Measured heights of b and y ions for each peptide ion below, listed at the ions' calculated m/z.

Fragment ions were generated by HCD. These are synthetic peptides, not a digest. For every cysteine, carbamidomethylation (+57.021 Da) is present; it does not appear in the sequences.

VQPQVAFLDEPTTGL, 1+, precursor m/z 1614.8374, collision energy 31
228.134 154 b2+
290.171 67 y3+
325.187 999 b3+
453.246 89 b4+
488.271 710 y5+
552.314 159 b5+
617.314 94 y6+
623.351 203 b6+
770.420 224 b7+
845.425 59 y8+
883.504 111 b8+
992.494 84 y9+
998.531 50 b9+
1063.531 49 y10+
1127.573 111 b10+
1387.710 225 y13+

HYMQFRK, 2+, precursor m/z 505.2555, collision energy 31
147.113 200 y1+
301.130 484 b2+
432.203 123 b6++
436.726 93 y6++
560.229 39 b4+
578.341 156 y4+
709.381 863 y5+
872.445 999 y6+

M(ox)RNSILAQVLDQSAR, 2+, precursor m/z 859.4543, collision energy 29
175.119 227 y1+
246.156 20 y2+
304.144 28 b2+
333.188 39 y3+
418.187 22 b3+
461.247 999 y4+
465.745 18 b8++
494.265 33 y9++
505.219 15 b4+
576.274 72 y5+
618.303 30 b5+
689.358 54 y6+
731.387 34 b6+
785.937 97 y14++
788.426 64 y7+
802.424 41 b7+
916.485 68 y8+
930.483 39 b8+
987.522 144 y9+
1029.551 44 b9+
1100.606 159 y10+
1142.635 27 b10+
1213.690 45 y11+
1257.662 275 b11+
1300.722 56 y12+
1385.721 23 b12+
1414.765 116 y13+
1543.790 32 b14+

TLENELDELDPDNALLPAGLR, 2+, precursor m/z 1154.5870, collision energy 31
175.119 49 y1+
215.139 56 b2+
288.203 14 y2+
344.182 31 b3+
345.224 58 y3+
416.262 23 y4+
458.225 42 b4+
513.314 999 y5+
587.267 126 b5+
626.398 197 y6+
700.351 43 b6+
739.482 68 y7+
810.520 44 y8+
815.378 63 b7+
924.562 99 y9+
944.421 43 b8+
1057.505 27 b9+
1136.642 692 y11+
1172.532 41 b10+
1251.669 292 y12+
1364.753 120 y13+
1493.796 75 y14+
1569.692 11 b14+
1608.823 103 y15+
1721.907 37 y16+

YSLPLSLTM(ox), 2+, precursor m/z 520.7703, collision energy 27
166.053 999 y1+
251.103 214 b2+
267.101 896 y2+
364.187 25 b3+
380.185 189 y3+
461.239 57 b4+
467.217 235 y4+
574.324 57 b5+
580.301 35 y5+
661.356 73 b6+
677.354 647 y6+
790.438 102 y7+
875.487 53 b8+

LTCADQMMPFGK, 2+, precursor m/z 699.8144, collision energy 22
147.113 71 y1+
204.134 168 y2+
215.139 306 b2+
375.170 71 b3+
446.207 70 b4+
448.255 999 y4+
561.234 62 b5+
579.296 193 y5+
592.748 830 y10++
643.272 290 y11++
689.292 61 b6+
710.336 113 y6+
820.333 137 b7+
838.395 106 y7+
951.373 240 b8+
953.422 326 y8+
1024.459 360 y9+
1184.490 440 y10+
1195.495 40 b10+

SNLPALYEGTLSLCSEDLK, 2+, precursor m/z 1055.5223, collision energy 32
147.113 101 y1+
202.082 999 b2+
260.197 222 y2+
315.166 249 b3+
483.256 70 b5+
504.266 57 y4+
591.298 281 y5+
596.340 262 b6+
751.329 335 y6+
759.404 102 b7+
864.413 210 y7+
888.446 56 b8+
898.443 336 y16++
951.445 434 y8+
1046.515 97 b10+
1064.529 246 y9+
1165.577 94 y10+
1222.598 498 y11+
1351.641 327 y12+
1514.704 240 y13+
1627.788 70 y14+

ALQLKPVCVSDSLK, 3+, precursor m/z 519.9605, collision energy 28
147.113 339 y1+
185.128 690 b2+
260.197 77 y2+
313.187 225 b3+
324.682 72 y6++
347.229 97 y3+
426.271 62 b4+
502.758 291 y9++
549.288 274 y5+
566.805 310 y10++
623.347 471 y11++
648.356 192 y6+
687.376 999 y12++
743.919 83 y13++
808.387 158 y7+
1004.508 551 y9+

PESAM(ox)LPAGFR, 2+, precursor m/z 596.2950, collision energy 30
175.119 158 y1+
227.103 730 b2+
314.135 254 b3+
322.187 47 y2+
379.209 73 y3+
385.172 98 b4+
404.213 30 y7++
439.731 31 y8++
450.246 64 y4+
532.207 166 b5+
547.299 999 y5+
645.291 135 b6+
660.383 341 y6+
807.418 254 y7+
878.455 192 y8+
965.487 762 y9+
1094.530 262 y10+

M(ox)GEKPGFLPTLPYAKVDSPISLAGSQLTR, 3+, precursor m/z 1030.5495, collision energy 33
175.119 266 y1+
205.064 675 b2+
276.167 72 y2+
334.107 872 b3+
389.251 66 y3+
438.718 52 b8++
462.202 98 b4+
487.244 70 b9++
517.309 62 y4+
537.768 146 b10++
571.830 39 y11++
594.310 50 b11++
604.341 75 y5+
642.836 69 b12++
661.363 277 y6+
724.368 42 b13++
732.400 376 y7+
763.344 85 b7+
786.441 142 y15++
821.960 92 y16++
845.484 182 y8+
873.468 124 b16++
876.428 408 b8+
930.982 173 b17++
932.516 441 y9+
952.018 355 y18++
974.498 120 b18++
1008.560 80 y19++
1045.600 137 y10+
1074.529 117 b10+
1107.610 233 y21++
1142.653 999 y11+
1187.613 362 b11+
1229.685 937 y12+
1314.723 401 y25++
1344.712 895 y13+
1443.780 633 y14+
1518.766 65 b14+
1571.875 203 y15+
1642.912 103 y16+
1903.028 156 y18+